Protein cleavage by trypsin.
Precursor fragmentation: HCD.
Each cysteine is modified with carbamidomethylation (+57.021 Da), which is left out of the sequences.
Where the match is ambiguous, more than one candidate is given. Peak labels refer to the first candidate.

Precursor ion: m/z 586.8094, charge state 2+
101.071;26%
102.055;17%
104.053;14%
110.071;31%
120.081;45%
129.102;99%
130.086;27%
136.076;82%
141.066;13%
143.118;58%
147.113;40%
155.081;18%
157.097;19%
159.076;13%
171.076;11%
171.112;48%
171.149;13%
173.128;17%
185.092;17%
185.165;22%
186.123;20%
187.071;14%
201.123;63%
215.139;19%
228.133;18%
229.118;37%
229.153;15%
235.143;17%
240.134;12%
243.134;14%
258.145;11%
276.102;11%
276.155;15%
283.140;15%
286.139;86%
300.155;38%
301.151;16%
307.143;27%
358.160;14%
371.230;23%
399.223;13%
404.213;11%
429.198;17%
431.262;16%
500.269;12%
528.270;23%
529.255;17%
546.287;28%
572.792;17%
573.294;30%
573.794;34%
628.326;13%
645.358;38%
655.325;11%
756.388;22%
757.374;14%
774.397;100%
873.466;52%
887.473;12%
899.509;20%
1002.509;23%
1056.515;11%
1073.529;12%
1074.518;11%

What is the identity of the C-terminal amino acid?
Lysine (K)

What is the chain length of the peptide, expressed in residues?
10 residues in total.

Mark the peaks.
147.113 y1 +K; 276.155 y2 +E; 404.213 y3 +Q; 645.358 y5 +QL; 774.397 y6 +E; 873.466 y7 +V; 187.071 b2 +AD; 300.155 b3 +I; 399.223 b4 +V; 528.270 b5 +E; 129.102 y1-H2O; 130.086 y1-NH3; 258.145 y2-H2O; 500.269 y4-NH3; 628.326 y5-NH3; 756.388 y6-H2O; 757.374 y6-NH3; 159.076 a2; 371.230 a4; 101.071 imm. Q; 102.055 imm. E

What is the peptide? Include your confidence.
ADIVEQLQEK
Conf.: 0.99
Next best: none

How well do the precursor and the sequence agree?
The calculated m/z comes out at 586.8115, for an error of -3.6 ppm.

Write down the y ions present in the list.
y1, y2, y3, y5, y6 and y7.

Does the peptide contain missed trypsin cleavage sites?
Zero.